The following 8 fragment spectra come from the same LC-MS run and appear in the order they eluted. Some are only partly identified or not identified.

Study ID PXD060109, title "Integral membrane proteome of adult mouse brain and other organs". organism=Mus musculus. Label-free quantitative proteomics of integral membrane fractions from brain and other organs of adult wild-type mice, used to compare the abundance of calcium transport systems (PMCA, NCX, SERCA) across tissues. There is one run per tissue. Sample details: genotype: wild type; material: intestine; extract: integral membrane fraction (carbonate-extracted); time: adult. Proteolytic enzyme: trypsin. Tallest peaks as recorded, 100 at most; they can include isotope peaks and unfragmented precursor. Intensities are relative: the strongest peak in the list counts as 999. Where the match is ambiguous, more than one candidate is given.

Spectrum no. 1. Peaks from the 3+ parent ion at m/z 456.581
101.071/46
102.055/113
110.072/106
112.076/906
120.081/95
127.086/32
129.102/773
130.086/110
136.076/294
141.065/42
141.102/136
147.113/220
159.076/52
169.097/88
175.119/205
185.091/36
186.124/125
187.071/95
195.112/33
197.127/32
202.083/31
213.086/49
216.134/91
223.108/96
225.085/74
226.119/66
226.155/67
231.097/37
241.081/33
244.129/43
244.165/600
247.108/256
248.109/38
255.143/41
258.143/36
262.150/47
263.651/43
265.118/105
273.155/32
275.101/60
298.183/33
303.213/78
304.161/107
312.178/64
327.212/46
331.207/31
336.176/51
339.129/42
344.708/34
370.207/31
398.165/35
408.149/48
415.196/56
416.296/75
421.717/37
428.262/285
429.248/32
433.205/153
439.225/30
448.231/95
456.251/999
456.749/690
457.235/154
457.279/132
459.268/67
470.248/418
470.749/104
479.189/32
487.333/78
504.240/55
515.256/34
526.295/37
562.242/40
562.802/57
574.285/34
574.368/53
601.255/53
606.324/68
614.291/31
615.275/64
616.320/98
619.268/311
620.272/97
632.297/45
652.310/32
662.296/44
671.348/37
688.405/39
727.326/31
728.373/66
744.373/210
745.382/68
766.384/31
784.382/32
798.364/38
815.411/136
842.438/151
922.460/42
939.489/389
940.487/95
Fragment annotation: 101.071 [immonium Q]; 102.055 [immonium E]; 129.102 [a1+]; 130.086 [y1-NH3+]; 147.113 [y1+]; 216.134 [a2+]; 226.119 [b2-H2O+]; 244.129 [b2+]; 255.143 [b5-NH3++]; 258.143 [y2-H2O+]; 263.651 [b5++]; 273.155 [a3+]; 312.178 [b6++]; 370.207 [int(SGKP)]; 421.717 [y7++]; 429.248 [b4+]; 470.248 [y8++]; 470.749 [y8++ isotope]; 504.240 [y4+]; 526.295 [b5+]; 562.802 [y10++]; 606.324 [y11++]; 614.291 [y5-H2O+]; 615.275 [y5-NH3+]; 632.297 [y5+]; 842.438 [y7+]; 922.460 [y8-NH3+]; 939.489 [y8+]; 940.487 [y8+ isotope]
Possible identities: {"K(fo)SGKPPLQNNEK": 0.30, "KS(fo)GKPPLQNNEK": 0.30, "(fo)-KSGKPPLQNNEK": 0.20, "KSGK(fo)PPLQNNEK": 0.05}
Source protein: ATP-binding cassette sub-family D member 3 (Abcd3, P55096) | Residues: 39-50

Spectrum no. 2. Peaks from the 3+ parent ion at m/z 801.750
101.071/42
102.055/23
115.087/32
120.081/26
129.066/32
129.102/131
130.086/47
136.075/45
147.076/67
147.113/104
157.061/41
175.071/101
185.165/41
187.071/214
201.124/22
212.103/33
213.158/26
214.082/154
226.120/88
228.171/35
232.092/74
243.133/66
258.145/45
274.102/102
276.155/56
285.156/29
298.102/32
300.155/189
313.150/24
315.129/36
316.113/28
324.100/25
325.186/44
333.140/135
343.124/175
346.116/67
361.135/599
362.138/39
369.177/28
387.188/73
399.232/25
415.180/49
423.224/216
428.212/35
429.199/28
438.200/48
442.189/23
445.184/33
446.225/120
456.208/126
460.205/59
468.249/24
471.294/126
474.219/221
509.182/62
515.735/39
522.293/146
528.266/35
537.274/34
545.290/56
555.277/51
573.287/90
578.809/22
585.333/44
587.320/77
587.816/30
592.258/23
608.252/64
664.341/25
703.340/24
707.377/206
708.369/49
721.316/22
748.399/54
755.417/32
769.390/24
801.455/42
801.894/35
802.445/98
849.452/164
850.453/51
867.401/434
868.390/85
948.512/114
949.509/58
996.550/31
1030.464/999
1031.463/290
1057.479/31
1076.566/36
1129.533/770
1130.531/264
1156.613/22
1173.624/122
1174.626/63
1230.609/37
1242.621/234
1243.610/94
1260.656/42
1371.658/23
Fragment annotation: 101.071 [immonium Q]; 129.102 [y1-H2O+]; 130.086 [y1-NH3+]; 136.075 [immonium Y]; 147.113 [y1+]; 228.171 [b2+]; 313.150 [b6-NH3++]; 471.294 [y4+]; 578.809 [y10-NH3++]; 585.333 [y5+]; 587.320 [y10++]; 664.341 [b12++]; 748.399 [y6+]; 755.417 [b7+]; 769.390 [b14-NH3++]; 849.452 [y7+]; 850.453 [y7+ isotope]; 948.512 [y8+]; 949.509 [y8+ isotope]; 996.550 [b9+]; 1076.566 [y9+]; 1156.613 [y10-NH3+]; 1173.624 [y10+]; 1174.626 [y10+ isotope]; 1230.609 [b11+]; 1260.656 [y11+]
Possible identities: {"VKQN(deam)GNLLQM(ox)SPQVTYNPNLK": 0.60, "VKQNGN(deam)LLQM(ox)SPQVTYNPNLK": 0.20}
Source protein: Sucrase-isomaltase, intestinal (Mgam, A0A571BF69)

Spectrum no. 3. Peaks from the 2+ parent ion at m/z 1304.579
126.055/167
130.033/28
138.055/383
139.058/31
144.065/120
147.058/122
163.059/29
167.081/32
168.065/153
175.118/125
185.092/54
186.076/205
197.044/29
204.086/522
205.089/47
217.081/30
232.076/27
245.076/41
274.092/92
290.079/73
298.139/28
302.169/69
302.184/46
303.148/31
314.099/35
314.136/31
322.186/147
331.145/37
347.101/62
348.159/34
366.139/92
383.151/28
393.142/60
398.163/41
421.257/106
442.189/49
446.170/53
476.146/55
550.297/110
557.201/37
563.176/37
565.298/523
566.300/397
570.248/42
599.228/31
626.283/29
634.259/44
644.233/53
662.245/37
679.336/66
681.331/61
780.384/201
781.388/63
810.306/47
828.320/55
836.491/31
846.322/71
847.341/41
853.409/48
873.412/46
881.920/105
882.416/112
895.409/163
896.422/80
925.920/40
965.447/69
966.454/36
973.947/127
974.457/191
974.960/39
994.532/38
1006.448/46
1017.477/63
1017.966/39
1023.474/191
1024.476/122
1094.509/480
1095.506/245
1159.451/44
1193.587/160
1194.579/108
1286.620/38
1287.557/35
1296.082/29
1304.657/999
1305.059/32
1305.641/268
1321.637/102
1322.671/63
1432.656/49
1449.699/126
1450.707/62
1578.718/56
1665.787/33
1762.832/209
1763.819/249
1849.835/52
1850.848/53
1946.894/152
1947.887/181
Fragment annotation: 167.081 [int(SP-H2O)]; 175.118 [y1+]; 185.092 [int(SP)]; 217.081 [int(ES)]; 232.076 [int(GC(pam))]; 245.076 [int(DE)]; 290.079 [int(C(pam)D)]; 303.148 [a3+]; 314.136 [int(ESP)]; 322.186 [y2+]; 331.145 [b3+]; 347.101 [int(GC(pam)D)]; 421.257 [y3+]; 442.189 [int(PSEQ)]; 446.170 [b4+]; 476.146 [int(GC(pam)DE)]; 550.297 [y4+]; 557.201 [b5-H2O+]; 570.248 [int(PSEQQ)]; 644.233 [b6-H2O+]; 662.245 [b6+]; 679.336 [y5+]; 780.384 [y6+]; 781.388 [y6+ isotope]; 828.320 [b8-H2O+]; 846.322 [b8+]; 873.412 [y15-NH3++]; 881.920 [y15++]; 882.416 [y15++ isotope]; 895.409 [y7+]; 965.447 [y17-NH3++]; 973.947 [y17++]; 974.457 [y17++ isotope]; 974.960 [y17++ 2nd isotope]; 1006.448 [y8-NH3+]; 1017.477 [y18++]; 1023.474 [y8+]; 1024.476 [y8+ isotope]; 1094.509 [y9+]; 1095.506 [y9+ isotope]; 1159.451 [b11+]; 1193.587 [y10+]; 1296.082 [parent-NH3++]; 1321.637 [y11+]; 1432.656 [y12-NH3+]; 1449.699 [y12+]; 1450.707 [y12+ isotope]; 1578.718 [y13+]; 1665.787 [y14+]; 1762.832 [y15+]; 1849.835 [y16+]; 1850.848 [y16+ isotope]; 1946.894 [y17+]; 1947.887 [y17+ isotope]
Possible identities: {"VGC(pam)DESPSPSEQQVAQDTEEVFR": 0.70}

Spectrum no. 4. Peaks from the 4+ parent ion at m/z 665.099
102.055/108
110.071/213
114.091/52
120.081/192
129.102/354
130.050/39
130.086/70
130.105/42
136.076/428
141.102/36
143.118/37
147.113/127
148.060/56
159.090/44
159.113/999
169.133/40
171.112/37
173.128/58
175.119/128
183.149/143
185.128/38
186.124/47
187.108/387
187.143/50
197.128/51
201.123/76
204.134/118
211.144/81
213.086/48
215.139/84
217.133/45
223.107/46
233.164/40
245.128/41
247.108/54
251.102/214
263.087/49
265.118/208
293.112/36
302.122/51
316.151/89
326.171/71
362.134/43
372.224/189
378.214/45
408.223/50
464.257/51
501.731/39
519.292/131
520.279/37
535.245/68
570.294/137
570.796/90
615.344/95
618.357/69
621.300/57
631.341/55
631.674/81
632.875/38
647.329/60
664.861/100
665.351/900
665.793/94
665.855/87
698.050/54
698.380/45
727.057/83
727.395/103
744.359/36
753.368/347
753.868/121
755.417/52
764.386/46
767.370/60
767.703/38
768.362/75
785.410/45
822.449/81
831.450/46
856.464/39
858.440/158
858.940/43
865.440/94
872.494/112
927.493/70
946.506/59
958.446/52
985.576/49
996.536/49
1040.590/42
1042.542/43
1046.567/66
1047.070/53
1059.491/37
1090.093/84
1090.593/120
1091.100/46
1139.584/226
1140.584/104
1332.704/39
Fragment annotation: 102.055 [immonium E]; 110.071 [immonium H]; 120.081 [immonium F]; 129.102 [y1-H2O+]; 130.086 [y1-NH3+]; 130.105 [y1-H2O+ isotope]; 136.076 [immonium Y]; 147.113 [y1+]; 159.113 [a2+]; 173.128 [int(TV-CO)]; 183.149 [int(PI-CO)]; 186.124 [y2-H2O+]; 187.108 [b2+]; 201.123 [int(TV)]; 204.134 [y2+]; 211.144 [int(PI)]; 213.086 [int(PD)]; 217.133 [int(FP-CO)]; 223.107 [int(YS-CO)]; 245.128 [int(FP)]; 251.102 [int(YS)]; 265.118 [int(EY-CO)]; 293.112 [int(EY)]; 316.151 [b3+]; 326.171 [int(LPD)]; 372.224 [y4+]; 378.214 [y7++]; 464.257 [y9++]; 519.292 [y5+]; 570.294 [y11++]; 570.796 [y11++ isotope]; 618.357 [y6+]; 621.300 [int(PDATHV)]; 631.341 [y17+++]; 631.674 [y17+++ isotope]; 698.050 [y19+++]; 698.380 [y19+++ isotope]; 727.057 [y20+++]; 727.395 [y20+++ isotope]; 755.417 [y7+]; 856.464 [y8+]; 865.440 [b8+]; 927.493 [y9+]; 946.506 [y17++]; 1042.542 [y10+]; 1046.567 [y19++]; 1047.070 [y19++ isotope]; 1090.093 [y20++]; 1090.593 [y20++ isotope]; 1091.100 [y20++ 2nd isotope]; 1139.584 [y11+]; 1140.584 [y11+ isotope]
Possible identities: {"SVEYSTVVR(me)PIC(cam)LPDATHVFPAGK": 0.80}

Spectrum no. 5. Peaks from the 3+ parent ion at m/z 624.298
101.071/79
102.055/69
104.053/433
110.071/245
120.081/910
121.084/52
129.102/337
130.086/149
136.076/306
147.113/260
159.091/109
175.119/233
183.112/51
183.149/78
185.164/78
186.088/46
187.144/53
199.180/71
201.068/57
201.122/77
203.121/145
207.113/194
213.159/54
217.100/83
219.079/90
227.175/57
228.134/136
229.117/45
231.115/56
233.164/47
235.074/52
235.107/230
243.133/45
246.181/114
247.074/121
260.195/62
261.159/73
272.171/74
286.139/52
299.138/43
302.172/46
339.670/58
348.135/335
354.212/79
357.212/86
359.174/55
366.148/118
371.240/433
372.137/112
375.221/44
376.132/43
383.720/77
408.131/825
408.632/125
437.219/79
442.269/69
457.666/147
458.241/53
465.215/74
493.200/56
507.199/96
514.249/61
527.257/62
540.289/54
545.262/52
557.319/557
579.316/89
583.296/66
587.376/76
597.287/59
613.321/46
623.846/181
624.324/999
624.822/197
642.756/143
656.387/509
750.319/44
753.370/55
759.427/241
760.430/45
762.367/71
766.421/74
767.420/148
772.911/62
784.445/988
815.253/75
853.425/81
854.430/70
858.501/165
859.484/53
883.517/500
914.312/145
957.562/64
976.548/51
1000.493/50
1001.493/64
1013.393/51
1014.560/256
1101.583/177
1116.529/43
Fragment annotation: 102.055 [immonium E]; 104.053 [immonium M]; 129.102 [y1-H2O+]; 130.086 [y1-NH3+]; 147.113 [y1+]; 235.074 [b2+]; 246.181 [y2+]; 357.212 [y3-H2O+]; 375.221 [y3+]; 587.376 [y5+]; 753.370 [y14-H2O++]; 759.427 [y7+]; 760.430 [y7+ isotope]; 762.367 [y14++]; 815.253 [b7+]; 853.425 [y16-H2O++]; 858.501 [y8+]; 957.562 [y9+]; 1013.393 [b9+]
Possible identities: {"M(ox)SINAEDVVVGDLVEVK + a calcium ion in place of two protons (+37.947 Da) (site open)": 0.75}

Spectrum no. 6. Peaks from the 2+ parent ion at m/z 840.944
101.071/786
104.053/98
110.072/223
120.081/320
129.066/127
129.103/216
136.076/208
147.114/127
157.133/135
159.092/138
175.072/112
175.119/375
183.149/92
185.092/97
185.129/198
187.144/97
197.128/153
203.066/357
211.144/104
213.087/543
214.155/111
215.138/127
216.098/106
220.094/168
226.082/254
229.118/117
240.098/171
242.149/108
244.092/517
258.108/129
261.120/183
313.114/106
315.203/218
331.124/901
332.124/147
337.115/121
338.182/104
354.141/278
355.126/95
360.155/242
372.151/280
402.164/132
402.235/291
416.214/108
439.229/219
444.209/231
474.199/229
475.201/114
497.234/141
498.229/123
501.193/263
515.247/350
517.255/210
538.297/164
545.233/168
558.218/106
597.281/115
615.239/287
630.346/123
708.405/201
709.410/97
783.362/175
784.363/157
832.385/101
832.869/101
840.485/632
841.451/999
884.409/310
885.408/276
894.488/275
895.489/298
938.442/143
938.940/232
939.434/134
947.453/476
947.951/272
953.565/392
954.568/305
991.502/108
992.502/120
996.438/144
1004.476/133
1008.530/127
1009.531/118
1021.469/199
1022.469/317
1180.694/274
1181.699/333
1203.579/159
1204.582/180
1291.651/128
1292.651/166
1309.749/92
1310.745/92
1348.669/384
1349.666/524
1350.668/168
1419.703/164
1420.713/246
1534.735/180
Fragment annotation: 101.071 [immonium Q]; 129.103 [y1-H2O+]; 147.114 [y1+]; 216.098 [a2+]; 226.082 [b2-H2O+]; 244.092 [b2+]; 315.203 [y3+]; 354.141 [b3-H2O+]; 355.126 [b3-NH3+]; 372.151 [b3+]; 402.235 [y4+]; 501.193 [b4+]; 517.255 [y5+]; 558.218 [b5+]; 615.239 [b6+]; 630.346 [y6+]; 938.442 [b9+]; 953.565 [y9+]; 954.568 [y9+ isotope]; 1180.694 [y12+]; 1181.699 [y12+ isotope]; 1309.749 [y13+]; 1310.745 [y13+ isotope]; 1348.669 [b13-H2O+]; 1349.666 [b13-NH3+]; 1350.668 [b13-NH3+ isotope]
Possible identities: {"(fo)-SQQEGGILPLLDSPAK": 0.75, "S(fo)QQEGGILPLLDSPAK": 0.15}
Source protein: UDP-glucuronosyltransferase 1A7 (Ugt1a7, Q6ZQM8) | Residues: 100-115

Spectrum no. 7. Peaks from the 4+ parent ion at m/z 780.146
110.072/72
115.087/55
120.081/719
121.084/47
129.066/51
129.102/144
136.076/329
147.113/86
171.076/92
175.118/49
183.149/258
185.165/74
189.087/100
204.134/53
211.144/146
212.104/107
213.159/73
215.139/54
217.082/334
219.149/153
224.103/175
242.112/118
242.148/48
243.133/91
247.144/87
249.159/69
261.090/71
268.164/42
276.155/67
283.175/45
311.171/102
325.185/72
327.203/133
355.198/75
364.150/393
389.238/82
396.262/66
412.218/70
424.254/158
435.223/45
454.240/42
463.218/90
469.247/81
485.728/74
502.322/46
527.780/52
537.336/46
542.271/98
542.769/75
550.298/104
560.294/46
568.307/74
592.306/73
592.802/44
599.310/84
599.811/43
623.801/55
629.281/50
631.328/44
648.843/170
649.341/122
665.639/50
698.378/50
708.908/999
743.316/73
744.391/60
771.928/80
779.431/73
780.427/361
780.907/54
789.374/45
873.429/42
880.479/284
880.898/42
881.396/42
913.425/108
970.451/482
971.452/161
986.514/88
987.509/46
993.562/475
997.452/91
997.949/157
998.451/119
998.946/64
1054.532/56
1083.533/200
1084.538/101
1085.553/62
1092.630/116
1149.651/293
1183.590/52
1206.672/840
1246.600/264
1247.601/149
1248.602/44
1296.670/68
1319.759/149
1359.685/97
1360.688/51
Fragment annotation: 110.072 [immonium H]; 120.081 [immonium F]; 121.084 [immonium F isotope]; 129.102 [y1-H2O+]; 136.076 [immonium Y]; 147.113 [y1+]; 189.087 [a2+]; 204.134 [y2+]; 217.082 [b2+]; 311.171 [int(PNV)]; 327.203 [int(NVI)]; 364.150 [b3+]; 424.254 [int(PNVI)]; 435.223 [a4+]; 463.218 [b4+]; 469.247 [y4+]; 485.728 [y9++]; 542.271 [y10++]; 542.769 [y10++ isotope]; 623.801 [y11++]; 629.281 [y5+]; 913.425 [y8+]; 970.451 [y9+]; 971.452 [y9+ isotope]; 1083.533 [y10+]; 1084.538 [y10+ isotope]; 1246.600 [y11+]; 1247.601 [y11+ isotope]; 1248.602 [y11+ 2nd isotope]; 1359.685 [y12+]; 1360.688 [y12+ isotope]
Possible identities: {"TDFVLEFPRPVM(ox)PNVIYIGGINC(cam)HQGK": 0.75, "TDFVLEFP(ox)RPVMPNVIYIGGINC(cam)HQGK": 0.10, "TDFVLEFPRP(ox)VMPNVIYIGGINC(cam)HQGK": 0.10, "TDFVLEFPRPVMP(ox)NVIYIGGINC(cam)HQGK": 0.10}
Source protein: UDP-glucuronosyltransferase 1A7 (Ugt1a7, Q6ZQM8) | Residues: 256-282

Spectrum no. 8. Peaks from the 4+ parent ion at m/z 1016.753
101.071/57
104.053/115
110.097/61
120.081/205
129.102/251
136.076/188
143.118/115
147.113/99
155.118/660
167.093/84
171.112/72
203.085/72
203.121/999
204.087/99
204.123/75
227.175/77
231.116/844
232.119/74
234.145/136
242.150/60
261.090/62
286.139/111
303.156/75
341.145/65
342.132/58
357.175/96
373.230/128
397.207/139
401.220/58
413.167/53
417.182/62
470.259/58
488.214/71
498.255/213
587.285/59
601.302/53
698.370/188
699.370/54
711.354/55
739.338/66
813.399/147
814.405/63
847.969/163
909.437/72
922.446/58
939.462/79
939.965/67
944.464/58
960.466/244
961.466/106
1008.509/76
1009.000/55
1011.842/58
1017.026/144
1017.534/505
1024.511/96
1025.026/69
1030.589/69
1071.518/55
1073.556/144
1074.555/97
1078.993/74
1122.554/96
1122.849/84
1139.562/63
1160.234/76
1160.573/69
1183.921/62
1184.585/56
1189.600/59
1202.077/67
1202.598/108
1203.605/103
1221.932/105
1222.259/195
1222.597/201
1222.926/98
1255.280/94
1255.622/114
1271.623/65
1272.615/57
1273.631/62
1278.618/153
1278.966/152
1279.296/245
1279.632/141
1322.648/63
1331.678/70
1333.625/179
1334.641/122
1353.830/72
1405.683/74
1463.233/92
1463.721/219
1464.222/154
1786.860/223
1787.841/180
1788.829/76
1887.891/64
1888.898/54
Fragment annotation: 101.071 [immonium Q]; 104.053 [immonium M]; 120.081 [immonium F]; 129.102 [y1-H2O+]; 136.076 [immonium Y]; 143.118 [int(AV-CO)]; 147.113 [y1+]; 171.112 [int(AV)]; 203.085 [int(MA)]; 203.121 [a2+]; 204.123 [a2+ isotope]; 231.116 [b2+]; 232.119 [b2+ isotope]; 234.145 [y2+]; 242.150 [int(QI)]; 261.090 [int(ME)]; 286.139 [int(AVD)]; 341.145 [int(PDQ)]; 357.175 [int(DQI)]; 373.230 [a4+]; 397.207 [y3+]; 401.220 [b4+]; 413.167 [int(PADE)]; 417.182 [int(MAVD)]; 488.214 [int(DQIM)]; 498.255 [y4+]; 587.285 [b6+]; 698.370 [y6+]; 699.370 [y6+ isotope]; 813.399 [y7+]; 814.405 [y7+ isotope]; 944.464 [y16++]; 960.466 [y8+]; 961.466 [y8+ isotope]; 1008.509 [y17++]; 1073.556 [y9+]; 1074.555 [y9+ isotope]; 1139.562 [b11+]; 1189.600 [b33+++]; 1202.598 [y10+]; 1203.605 [y10+ isotope]; 1221.932 [y33+++]; 1222.259 [y33+++ isotope]; 1222.597 [y33+++ 2nd isotope]; 1222.926 [y33+++ 3rd isotope]; 1278.618 [y35+++]; 1331.678 [b13-H2O+]; 1333.625 [y11+]; 1405.683 [y25-H2O++]; 1463.233 [y26++]; 1786.860 [y15+]; 1887.891 [y16+]; 1888.898 [y16+ isotope]
Possible identities: {"VMAVDALASSH(cam)PLSSPADEIKTPDQIMELFDSITYSK": 0.55, "VMAVDALASSHPLSSPADEIK(cam)TPDQIMELFDSITYSK": 0.05}